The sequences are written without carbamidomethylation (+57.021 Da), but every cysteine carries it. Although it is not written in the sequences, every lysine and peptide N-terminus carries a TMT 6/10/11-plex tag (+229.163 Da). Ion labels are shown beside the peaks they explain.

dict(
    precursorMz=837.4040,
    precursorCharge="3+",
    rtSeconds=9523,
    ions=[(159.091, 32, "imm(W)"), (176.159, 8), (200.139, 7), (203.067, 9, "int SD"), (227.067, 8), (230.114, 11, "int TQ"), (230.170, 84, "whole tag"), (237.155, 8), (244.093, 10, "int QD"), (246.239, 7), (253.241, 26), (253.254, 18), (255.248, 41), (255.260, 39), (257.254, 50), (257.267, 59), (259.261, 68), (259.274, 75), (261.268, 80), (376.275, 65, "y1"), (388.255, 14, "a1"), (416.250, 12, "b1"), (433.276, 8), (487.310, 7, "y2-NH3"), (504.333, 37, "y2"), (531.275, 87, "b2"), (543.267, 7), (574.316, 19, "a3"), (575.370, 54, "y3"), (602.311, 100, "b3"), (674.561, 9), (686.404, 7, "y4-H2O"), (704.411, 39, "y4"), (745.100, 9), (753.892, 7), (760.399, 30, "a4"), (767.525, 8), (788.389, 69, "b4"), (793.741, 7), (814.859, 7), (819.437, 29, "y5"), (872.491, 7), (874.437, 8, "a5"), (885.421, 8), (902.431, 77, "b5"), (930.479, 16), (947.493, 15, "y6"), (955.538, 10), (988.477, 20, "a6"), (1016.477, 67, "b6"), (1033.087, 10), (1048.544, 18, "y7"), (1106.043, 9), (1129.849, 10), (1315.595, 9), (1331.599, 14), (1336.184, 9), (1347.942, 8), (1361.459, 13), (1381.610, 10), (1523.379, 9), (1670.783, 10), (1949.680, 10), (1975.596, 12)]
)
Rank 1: WDAWNNLSDMTQDEAQK (99%)
Modified residues: only the fixed ones
Chemical formula: C103[13C]8H166N26[15N]2O36S
Precursor error: -1.9 ppm
Share of listed intensity explained: 56%
Bonds covered: 13 of 16
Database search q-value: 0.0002
Protein match: Peroxisomal 3,2-trans-enoyl-CoA isomerase (MGAL_10B014158, A0A8B6FNX0)
Residues: 101-117
Taxon: Mytilus galloprovincialis
Observed mass: 2509.190 Da
Order not shown by the fragments: L7-M10

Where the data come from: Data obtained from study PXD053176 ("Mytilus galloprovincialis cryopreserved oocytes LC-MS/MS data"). Biological source: Mytilus galloprovincialis. The peptides result from digestion with trypsin. What were the spectra measured on? LTQ Orbitrap Elite.